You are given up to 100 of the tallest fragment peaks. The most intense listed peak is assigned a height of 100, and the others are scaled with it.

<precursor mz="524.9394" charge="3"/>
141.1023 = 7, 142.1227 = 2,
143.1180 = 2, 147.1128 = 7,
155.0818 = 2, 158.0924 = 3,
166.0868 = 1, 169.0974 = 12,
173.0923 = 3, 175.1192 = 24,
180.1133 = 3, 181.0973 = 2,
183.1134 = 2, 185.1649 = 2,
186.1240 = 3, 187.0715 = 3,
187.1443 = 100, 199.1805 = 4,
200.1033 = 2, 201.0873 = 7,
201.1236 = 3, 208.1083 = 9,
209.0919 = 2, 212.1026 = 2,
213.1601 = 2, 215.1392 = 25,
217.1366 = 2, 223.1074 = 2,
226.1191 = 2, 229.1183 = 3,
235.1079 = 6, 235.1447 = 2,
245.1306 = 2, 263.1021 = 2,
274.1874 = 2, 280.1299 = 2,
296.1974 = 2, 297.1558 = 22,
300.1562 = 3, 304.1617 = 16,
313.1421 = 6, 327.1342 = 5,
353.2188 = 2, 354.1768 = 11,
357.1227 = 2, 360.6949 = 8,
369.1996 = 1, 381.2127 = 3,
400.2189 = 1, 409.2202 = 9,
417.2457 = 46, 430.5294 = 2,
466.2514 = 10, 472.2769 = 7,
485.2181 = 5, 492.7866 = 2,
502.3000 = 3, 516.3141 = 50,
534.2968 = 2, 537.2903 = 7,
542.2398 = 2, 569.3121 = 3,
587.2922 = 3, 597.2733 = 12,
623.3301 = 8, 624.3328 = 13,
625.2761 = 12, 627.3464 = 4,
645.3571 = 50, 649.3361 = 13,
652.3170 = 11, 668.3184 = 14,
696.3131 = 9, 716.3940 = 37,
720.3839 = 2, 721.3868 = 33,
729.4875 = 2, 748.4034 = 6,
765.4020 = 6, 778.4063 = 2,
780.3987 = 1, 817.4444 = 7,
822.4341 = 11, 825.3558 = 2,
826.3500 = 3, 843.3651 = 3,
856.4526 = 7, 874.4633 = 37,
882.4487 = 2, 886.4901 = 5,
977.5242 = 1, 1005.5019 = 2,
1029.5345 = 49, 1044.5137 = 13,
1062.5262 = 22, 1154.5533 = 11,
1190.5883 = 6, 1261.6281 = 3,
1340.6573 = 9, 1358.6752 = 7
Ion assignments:
187.1443,a2
645.3571,y5
516.3141,y4
417.2457,y3
874.4633,y8
716.3940,y6
215.1392,b2
175.1192,y1
1062.5262,y10
297.1558,internal-PAQ
304.1617,y2
1044.5137,y10-H2O
169.0974,internal-PA
354.1768,internal-PAQG
1340.6573,y13-H2O
409.2202,y7 2+
1358.6752,y13
856.4526,y8-H2O
201.0873,internal-AE
817.4444,y7
141.1023,internal-PA-CO
1190.5883,y11
485.2181,internal-PAQGM
627.3464,y5-H2O
173.0923,internal-TA
1261.6281,y12
158.0924,y1-NH3
201.1236,internal-EV-CO
300.1562,internal-AEV
229.1183,internal-EV
185.1649,internal-VL-CO
213.1601,internal-VL
542.2398,internal-PAQGMG
200.1033,internal-AQ
1005.5019,y9
155.0818,internal-TA-H2O
400.2189,y3-NH3
Candidate sequences: {"TLPAQGMGTAEVLER": "99%"}
PTMs: none; Molecular formula: C66H113N19O23S; Intensity explained: 61%; Protein's organism: Mus musculus; Precursor neutral mass: 1571.796 Da

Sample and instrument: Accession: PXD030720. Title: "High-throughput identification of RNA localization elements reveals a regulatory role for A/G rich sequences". Sample origin: Mus musculus. Sample details: material: RNA pull-down eluate from differentiated neuronal cell lysate; extract: desthiobiotinylated RNA affinity purification. Protease used: trypsin. Instrument = Q Exactive HF. Note that fragments of known charge are reported as if singly charged.